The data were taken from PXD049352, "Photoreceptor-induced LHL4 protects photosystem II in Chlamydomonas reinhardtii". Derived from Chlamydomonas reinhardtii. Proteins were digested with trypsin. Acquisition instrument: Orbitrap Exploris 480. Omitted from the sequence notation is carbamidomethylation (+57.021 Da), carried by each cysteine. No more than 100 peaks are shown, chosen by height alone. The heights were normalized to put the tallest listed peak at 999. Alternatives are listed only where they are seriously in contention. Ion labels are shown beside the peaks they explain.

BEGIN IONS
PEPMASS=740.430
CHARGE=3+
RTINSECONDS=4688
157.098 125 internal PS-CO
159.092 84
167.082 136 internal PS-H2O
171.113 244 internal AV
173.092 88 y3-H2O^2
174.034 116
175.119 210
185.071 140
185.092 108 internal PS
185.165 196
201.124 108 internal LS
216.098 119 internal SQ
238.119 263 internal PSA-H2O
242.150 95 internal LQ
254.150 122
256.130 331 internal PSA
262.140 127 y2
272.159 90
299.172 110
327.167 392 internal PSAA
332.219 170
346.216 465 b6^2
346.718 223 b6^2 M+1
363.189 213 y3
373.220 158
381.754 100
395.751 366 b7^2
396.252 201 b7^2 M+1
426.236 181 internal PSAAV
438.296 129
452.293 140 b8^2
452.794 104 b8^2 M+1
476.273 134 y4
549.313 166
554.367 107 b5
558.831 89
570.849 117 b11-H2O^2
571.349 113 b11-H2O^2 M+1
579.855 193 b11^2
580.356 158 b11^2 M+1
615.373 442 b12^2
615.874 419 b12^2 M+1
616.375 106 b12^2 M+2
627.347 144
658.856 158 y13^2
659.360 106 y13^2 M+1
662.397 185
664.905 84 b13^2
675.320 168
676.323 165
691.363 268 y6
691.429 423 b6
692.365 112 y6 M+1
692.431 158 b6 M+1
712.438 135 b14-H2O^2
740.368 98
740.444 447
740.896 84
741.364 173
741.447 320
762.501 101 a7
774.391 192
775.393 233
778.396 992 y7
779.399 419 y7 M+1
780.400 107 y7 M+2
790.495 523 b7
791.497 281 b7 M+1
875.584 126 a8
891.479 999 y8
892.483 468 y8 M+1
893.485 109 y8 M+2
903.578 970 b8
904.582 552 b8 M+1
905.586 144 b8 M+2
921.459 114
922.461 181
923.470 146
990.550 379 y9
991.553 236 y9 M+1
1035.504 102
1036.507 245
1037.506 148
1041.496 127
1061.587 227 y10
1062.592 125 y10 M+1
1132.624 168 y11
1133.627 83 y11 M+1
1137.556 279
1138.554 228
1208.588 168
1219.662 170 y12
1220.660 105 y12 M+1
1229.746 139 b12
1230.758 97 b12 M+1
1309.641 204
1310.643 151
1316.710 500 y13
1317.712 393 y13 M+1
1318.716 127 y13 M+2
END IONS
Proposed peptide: KILQAHVIPSAAVLSSQLTDK
Assignment confidence: 0.99
Other possibilities: -
Chemical formula: C99H171N27O30; Theoretical neutral mass: 2218.2685 Da; Explained intensity: 72%; Bonds covered: 14 of 20; Protein match: FAS1 domain-containing protein (CHLRE_12g492600v5, A8JDR9); Species: Chlamydomonas reinhardtii; Precursor neutral mass: 2218.268 Da